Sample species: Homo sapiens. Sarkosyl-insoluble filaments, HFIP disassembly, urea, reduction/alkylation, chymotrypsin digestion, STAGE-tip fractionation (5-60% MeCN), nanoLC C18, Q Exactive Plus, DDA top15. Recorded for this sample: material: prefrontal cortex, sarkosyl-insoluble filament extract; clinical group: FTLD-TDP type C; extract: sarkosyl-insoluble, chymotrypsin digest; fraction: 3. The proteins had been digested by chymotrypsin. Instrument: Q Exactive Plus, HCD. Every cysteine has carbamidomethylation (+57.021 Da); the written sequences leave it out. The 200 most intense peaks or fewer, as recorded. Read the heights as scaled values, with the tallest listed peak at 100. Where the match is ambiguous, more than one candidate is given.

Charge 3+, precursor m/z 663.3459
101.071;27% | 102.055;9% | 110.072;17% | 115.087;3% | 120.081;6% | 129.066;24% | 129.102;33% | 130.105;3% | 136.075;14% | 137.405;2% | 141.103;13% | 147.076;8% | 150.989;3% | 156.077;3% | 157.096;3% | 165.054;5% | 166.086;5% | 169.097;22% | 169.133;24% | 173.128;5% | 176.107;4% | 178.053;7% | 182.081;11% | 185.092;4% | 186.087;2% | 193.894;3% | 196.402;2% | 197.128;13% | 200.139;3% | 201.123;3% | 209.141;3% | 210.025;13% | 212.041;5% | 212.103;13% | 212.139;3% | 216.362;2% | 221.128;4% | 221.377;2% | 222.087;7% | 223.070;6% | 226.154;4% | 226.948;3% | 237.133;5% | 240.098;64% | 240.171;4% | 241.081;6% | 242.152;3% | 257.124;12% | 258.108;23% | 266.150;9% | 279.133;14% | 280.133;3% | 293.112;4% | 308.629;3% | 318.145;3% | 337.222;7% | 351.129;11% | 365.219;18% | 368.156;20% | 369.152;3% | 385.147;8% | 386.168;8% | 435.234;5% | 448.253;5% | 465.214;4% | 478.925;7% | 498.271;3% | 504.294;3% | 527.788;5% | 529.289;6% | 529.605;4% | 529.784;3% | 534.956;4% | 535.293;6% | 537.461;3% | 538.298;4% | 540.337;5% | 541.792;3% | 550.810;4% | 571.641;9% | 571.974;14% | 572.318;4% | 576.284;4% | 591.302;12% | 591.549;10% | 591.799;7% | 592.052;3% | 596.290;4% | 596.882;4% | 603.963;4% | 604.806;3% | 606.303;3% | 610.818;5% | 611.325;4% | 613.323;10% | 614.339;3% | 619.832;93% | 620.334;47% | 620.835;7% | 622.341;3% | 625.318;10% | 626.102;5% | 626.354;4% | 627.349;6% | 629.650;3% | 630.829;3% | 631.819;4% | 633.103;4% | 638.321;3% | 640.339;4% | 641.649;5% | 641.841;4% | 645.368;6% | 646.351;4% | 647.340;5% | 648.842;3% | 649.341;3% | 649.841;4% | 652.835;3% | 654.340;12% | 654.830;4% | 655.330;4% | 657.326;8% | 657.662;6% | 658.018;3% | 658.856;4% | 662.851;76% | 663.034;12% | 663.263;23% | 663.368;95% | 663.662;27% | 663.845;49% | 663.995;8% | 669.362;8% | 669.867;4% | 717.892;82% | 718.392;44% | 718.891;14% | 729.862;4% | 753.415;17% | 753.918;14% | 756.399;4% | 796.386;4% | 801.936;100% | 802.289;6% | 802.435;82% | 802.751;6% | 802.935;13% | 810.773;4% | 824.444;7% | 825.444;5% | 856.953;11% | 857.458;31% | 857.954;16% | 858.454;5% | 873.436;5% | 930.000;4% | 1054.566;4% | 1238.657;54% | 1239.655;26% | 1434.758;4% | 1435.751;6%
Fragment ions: y1 at 182.081, y4 at 538.298, y8 at 1054.566, y8++ at 527.788, y10 at 1238.657, y10++ at 619.832, y11++ at 669.362, y12++ at 717.892, y13++ at 753.415, y14++ at 801.936, y14+++ at 534.956, y16++ at 930.000, y16+++ at 620.334, b2 at 258.108, b3 at 386.168, y10-H2O++ at 610.818, y15-H2O++ at 856.953, y15-NH3++ at 857.458, b2-H2O at 240.098, b2-NH3 at 241.081, b3-H2O at 368.156, b4-H2O at 465.214, a1 at 102.055, int(PA-CO) at 141.103, int(PS-CO) at 157.096, int(PA) at 169.097, int(PV-CO) at 169.133, int(TV-CO) at 173.128, int(PS) at 185.092, int(PV) at 197.128, int(TV) at 201.123, int(QQ) at 257.124, int(PAP) at 266.150, int(PAPV) at 365.219, immonium Q at 101.071, immonium Y at 136.075, y14+++ 13C at 535.293, y10-H2O++ 13C at 611.325, y11++ 13C at 669.867, y12++ 13C at 718.392, y12++ 13C2 at 718.891, y13++ 13C at 753.918, y14++ 13C at 802.435, y14++ 13C2 at 802.935, y15-NH3++ 13C at 857.954, y15-NH3++ 13C2 at 858.454, y10 13C at 1239.655
Putative peptide: EQQPAPVPSMEKKRTVY
Confidence: 99%
Not ruled out: n/a
Elemental formula: C87H142N24O27S
Error: -1.9 ppm
Intensity explained: 53%
Measured neutral mass: 1987.016 Da
Order taken from the database: P8-S9, M10-K13, R14-V16